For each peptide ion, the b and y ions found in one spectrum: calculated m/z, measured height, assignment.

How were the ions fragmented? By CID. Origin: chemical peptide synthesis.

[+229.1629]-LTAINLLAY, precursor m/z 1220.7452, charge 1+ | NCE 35
444.302 40 b2
515.339 100 b3
628.423 160 b4
742.466 310 b5
855.550 609 b6
968.634 929 b7
1039.671 999 b8

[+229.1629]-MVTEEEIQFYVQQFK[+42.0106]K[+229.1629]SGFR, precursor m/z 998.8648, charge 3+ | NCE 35
361.211 150 b1
379.209 50 y3
412.253 20 y5^2+
460.279 180 b2
466.241 140 y4
497.306 40 y6^2+
561.327 130 b3
570.840 50 y7^2+
634.869 50 y8^2+
690.369 330 b4
698.899 90 y9^2+
748.433 90 y10^2+
819.412 400 b5
823.499 190 y5
829.964 120 y11^2+
903.499 290 y12^2+
948.455 999 b6
967.528 370 y13^2+
1024.070 370 y14^2+
1061.539 410 b7
1086.548 10 b15^2+
1088.591 310 y15^2+
1140.673 290 y7
1153.113 370 y16^2+
1189.597 430 b8
1217.634 230 y17^2+
1265.177 130 b16^2+
1268.158 330 y18^2+
1268.731 829 y8
1308.693 140 b17^2+
1317.692 579 y19^2+
1336.666 260 b9
1396.790 440 y9
1410.738 310 b19^2+
1495.858 210 y10
1499.729 120 b10
1598.797 100 b11
1658.922 130 y11
1726.856 30 b12
1805.990 100 y12
1854.915 20 b13
1934.049 50 y13

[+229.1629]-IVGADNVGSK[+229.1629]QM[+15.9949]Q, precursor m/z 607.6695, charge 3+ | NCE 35
294.112 90 y2
343.254 20 b1
390.218 30 y4^2+
422.170 190 y3
433.734 80 y5^2+
442.323 30 b2
462.245 460 y6^2+
499.344 30 b3
511.779 130 y7^2+
568.800 70 y8^2+
570.381 80 b4
626.314 20 y9^2+
685.408 40 b5
700.419 999 b10^2+
764.448 579 b11^2+
779.428 60 y4
799.451 260 b6
837.966 470 b12^2+
866.460 60 y5
898.520 230 b7
923.482 240 y6
955.541 60 b8
1042.573 10 b9

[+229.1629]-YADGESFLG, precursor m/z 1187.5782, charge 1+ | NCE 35
393.234 90 b1
464.271 90 b2
579.298 829 b3
636.319 70 b4
765.362 450 b5
795.352 10 y8
852.394 330 b6
999.462 679 b7
1112.546 999 b8

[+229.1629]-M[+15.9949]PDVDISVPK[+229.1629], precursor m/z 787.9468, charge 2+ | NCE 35
376.276 70 y1
377.206 150 b1
473.328 999 y2
474.258 160 b2
572.397 60 y3
589.285 160 b3
659.429 140 y4
688.354 50 b4
772.513 420 y5
803.381 210 b5
887.540 100 y6
916.465 80 b6
986.608 330 y7
1003.497 70 b7
1101.635 10 y8
1102.565 210 b8
1198.688 340 y9
1199.618 160 b9